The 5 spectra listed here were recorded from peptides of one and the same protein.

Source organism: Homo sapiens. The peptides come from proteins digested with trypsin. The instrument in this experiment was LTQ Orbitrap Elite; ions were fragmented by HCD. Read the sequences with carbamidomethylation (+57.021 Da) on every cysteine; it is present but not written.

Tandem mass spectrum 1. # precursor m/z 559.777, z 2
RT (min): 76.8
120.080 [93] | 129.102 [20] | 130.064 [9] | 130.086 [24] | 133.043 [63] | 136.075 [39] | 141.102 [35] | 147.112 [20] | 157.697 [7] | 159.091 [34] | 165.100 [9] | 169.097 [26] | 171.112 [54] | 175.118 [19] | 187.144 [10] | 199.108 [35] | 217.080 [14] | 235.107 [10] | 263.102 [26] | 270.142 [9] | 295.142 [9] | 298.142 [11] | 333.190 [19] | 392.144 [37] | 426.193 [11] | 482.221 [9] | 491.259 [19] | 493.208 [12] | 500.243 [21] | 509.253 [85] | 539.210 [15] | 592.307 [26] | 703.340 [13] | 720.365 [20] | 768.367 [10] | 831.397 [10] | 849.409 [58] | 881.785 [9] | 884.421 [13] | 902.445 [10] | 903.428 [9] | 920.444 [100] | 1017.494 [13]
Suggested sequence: TPAEQTGTWK
Confidence: confident, 99%
Competing matches: n/a
Matched peaks: y_1-H2O at 129.102, y_1-NH3 at 130.086, internal PA-CO at 141.102, y_1 at 147.112, Imm-W at 159.091, internal PA at 169.097, a_2 at 171.112, b_2 at 199.108, b_3 at 270.142, y_2 at 333.190, internal PAEQ at 426.193, y_4 at 491.259, y_9-H2O^2 at 500.243, y_9^2 at 509.253, y_5 at 592.307, y_6-NH3 at 703.340, y_6 at 720.365, y_7-H2O at 831.397, y_7 at 849.409, y_8-NH3 at 903.428, y_8 at 920.444, y_9 at 1017.494

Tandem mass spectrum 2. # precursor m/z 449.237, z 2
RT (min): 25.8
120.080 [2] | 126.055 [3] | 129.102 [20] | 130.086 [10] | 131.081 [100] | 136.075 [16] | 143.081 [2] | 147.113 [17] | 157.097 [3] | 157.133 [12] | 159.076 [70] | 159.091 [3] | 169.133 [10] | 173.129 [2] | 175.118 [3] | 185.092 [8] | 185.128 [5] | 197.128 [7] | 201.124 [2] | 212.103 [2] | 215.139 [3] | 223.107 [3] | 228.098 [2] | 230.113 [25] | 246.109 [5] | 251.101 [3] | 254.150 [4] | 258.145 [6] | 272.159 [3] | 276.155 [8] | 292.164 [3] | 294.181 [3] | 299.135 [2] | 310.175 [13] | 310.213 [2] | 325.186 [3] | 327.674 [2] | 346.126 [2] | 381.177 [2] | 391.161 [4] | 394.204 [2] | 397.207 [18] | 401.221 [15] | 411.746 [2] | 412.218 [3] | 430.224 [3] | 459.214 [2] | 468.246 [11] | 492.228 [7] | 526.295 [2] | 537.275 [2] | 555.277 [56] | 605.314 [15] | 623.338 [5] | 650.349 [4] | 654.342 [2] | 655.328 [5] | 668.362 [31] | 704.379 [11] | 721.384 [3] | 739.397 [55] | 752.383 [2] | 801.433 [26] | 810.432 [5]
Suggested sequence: SAALSASYK
Confidence: confident, 99%
Competing matches: n/a
Matched peaks: y_1-H2O at 129.102, y_1-NH3 at 130.086, a_2 at 131.081, Imm-Y at 136.075, internal AA at 143.081, y_1 at 147.113, internal AL-CO at 157.133, b_2 at 159.076, internal LS-CO at 173.129, internal AL at 185.128, internal LS at 201.124, b_3-H2O at 212.103, internal SY-CO at 223.107, internal SAS-H2O at 228.098, b_3 at 230.113, internal SAS at 246.109, internal SY at 251.101, internal ALS-H2O at 254.150, internal ALS at 272.159, y_2-H2O at 292.164, y_2 at 310.175, b_4-H2O at 325.186, y_3 at 397.207, b_5-H2O at 412.218, b_5 at 430.224, y_4 at 468.246, y_5 at 555.277, y_6-H2O at 650.349, y_6 at 668.362, y_7-H2O at 721.384, y_7 at 739.397, y_8 at 810.432

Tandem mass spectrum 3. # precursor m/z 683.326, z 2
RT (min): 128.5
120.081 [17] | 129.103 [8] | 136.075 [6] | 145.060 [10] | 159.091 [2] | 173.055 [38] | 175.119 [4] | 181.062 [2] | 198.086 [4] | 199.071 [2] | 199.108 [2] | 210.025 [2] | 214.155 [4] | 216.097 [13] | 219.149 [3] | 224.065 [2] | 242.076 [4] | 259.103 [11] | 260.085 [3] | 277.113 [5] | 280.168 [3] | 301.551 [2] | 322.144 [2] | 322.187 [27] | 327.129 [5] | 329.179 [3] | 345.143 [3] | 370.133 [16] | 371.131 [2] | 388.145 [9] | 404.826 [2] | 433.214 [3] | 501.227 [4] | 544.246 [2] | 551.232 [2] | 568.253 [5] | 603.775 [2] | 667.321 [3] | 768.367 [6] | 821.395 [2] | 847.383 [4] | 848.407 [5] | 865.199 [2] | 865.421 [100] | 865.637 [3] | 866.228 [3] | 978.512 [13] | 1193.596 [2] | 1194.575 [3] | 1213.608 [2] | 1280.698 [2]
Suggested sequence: (+43.01)-ESQLPTVMDFR
Confidence: fairly confident, 90%
Competing matches: n/a
Matched peaks: Imm-F at 120.081, a_1 at 145.060, b_1 at 173.055, y_1 at 175.119, internal SQ-H2O at 198.086, internal PT at 199.108, internal SQ at 216.097, b_2-H2O at 242.076, b_2 at 260.085, y_2 at 322.187, internal SQL at 329.179, b_3-H2O at 370.133, b_3 at 388.145, y_7^2 at 433.214, b_4 at 501.227, internal PTVMD at 544.246, y_4-NH3 at 551.232, y_4 at 568.253, y_5 at 667.321, y_6 at 768.367, y_7 at 865.421, y_8 at 978.512, y_10 at 1193.596

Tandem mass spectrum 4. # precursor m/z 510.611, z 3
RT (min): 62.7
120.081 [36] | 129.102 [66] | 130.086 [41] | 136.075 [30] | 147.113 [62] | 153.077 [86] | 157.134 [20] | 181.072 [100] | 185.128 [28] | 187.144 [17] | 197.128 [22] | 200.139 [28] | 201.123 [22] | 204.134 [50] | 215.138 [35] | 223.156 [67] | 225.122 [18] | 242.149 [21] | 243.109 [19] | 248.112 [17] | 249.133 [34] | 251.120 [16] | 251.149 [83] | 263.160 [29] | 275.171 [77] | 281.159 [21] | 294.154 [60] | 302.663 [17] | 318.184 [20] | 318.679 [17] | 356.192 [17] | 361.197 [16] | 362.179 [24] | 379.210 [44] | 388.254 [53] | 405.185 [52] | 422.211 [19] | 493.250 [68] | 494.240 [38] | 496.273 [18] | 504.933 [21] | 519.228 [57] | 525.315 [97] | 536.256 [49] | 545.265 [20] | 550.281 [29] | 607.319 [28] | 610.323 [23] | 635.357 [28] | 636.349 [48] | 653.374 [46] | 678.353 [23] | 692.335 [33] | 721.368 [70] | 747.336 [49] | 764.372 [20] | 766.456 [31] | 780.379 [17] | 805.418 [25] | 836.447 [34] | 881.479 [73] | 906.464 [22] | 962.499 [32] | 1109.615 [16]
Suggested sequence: (+43.01)-HIQNIDIQHLAGK
Confidence: fairly confident, 85%
Competing matches: n/a
Matched peaks: y_1-H2O at 129.102, y_1-NH3 at 130.086, y_1 at 147.113, a_1 at 153.077, internal LA-CO at 157.134, b_1 at 181.072, internal LA at 185.128, y_2 at 204.134, internal HL-CO at 223.156, internal IQ at 242.149, internal QN at 243.109, internal HL at 251.149, y_5^2 at 263.160, y_3 at 275.171, b_2 at 294.154, y_6-NH3^2 at 318.679, internal IQN at 356.192, internal IQH at 379.210, y_4 at 388.254, b_3-NH3 at 405.185, b_3 at 422.211, precursor-NH3^3 at 504.933, b_4-NH3 at 519.228, y_5 at 525.315, b_4 at 536.256, y_11-NH3^2 at 610.323, y_6-NH3 at 636.349, y_6 at 653.374, b_6-NH3 at 747.336, b_6 at 764.372, y_7 at 766.456, y_8 at 881.479

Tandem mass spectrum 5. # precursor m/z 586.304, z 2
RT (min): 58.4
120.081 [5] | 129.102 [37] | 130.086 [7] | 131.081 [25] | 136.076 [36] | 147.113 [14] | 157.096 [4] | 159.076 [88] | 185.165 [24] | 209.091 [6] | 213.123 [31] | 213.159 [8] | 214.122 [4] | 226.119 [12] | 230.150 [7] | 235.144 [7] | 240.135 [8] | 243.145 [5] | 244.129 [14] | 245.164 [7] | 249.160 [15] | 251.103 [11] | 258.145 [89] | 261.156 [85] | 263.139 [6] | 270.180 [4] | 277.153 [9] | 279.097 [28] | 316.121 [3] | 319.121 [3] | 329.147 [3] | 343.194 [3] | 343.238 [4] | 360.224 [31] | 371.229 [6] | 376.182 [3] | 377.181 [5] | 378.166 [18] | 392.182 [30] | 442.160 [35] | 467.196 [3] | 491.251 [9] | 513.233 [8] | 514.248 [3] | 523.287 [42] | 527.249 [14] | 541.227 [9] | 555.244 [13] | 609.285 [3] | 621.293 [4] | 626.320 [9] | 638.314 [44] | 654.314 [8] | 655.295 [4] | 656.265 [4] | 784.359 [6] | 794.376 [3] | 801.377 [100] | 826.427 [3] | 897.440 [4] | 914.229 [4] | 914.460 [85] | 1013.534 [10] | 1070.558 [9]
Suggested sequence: TGVLYDYVNK
Confidence: confident, 99%
Competing matches: n/a
Matched peaks: y_1-H2O at 129.102, y_1-NH3 at 130.086, a_2 at 131.081, Imm-Y at 136.076, y_1 at 147.113, internal GV at 157.096, b_2 at 159.076, internal VL-CO at 185.165, internal VL at 213.159, a_3 at 230.150, internal YV-CO at 235.144, b_3-H2O at 240.135, y_2-H2O at 243.145, y_2-NH3 at 244.129, internal LY-CO at 249.160, internal YD-CO at 251.103, b_3 at 258.145, y_2 at 261.156, internal YV at 263.139, internal GVL at 270.180, internal LY at 277.153, internal YD at 279.097, y_3-NH3 at 343.194, y_3 at 360.224, b_4 at 371.229, internal YVN at 377.181, internal DYV at 378.166, internal LYD at 392.182, internal YDY at 442.160, internal VLYD at 491.251, y_4 at 523.287, internal YDYV at 541.227, internal LYDY at 555.244, y_5-NH3 at 621.293, y_5 at 638.314, b_7-H2O at 794.376, y_6 at 801.377, y_7-NH3 at 897.440, y_7 at 914.460, y_8 at 1013.534, y_9 at 1070.558

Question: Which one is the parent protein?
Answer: Apolipoprotein B-100 (APOB, P04114).